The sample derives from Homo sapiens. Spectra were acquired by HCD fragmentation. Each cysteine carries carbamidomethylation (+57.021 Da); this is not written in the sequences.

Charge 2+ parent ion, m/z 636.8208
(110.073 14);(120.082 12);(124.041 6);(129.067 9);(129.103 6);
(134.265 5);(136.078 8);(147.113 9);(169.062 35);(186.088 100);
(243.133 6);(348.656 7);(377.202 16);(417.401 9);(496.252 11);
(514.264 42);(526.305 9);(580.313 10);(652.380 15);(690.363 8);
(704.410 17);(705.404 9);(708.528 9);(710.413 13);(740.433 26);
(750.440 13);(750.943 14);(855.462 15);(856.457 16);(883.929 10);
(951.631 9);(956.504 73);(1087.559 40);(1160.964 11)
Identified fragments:
H immonium 110.07
y1-18 129.10
y1 147.11
b2-17 169.06
b2 186.09
y3 377.20
y4-18 496.25
y4 514.26
y6 740.43
y7 855.46
y8 956.50
y9 1087.56
Likeliest peptide: GQMTDLIHTEK 99%
Modified residues: none
Formula: C53H89N15O19S
Calculated mass: 1271.6180 Da
Explained intensity: 63%
From protein: Prolyl 4-hydroxylase subunit alpha-1 (P4HA1, P13674)
Protein positions: 26-36
Observed mass: 1271.627 Da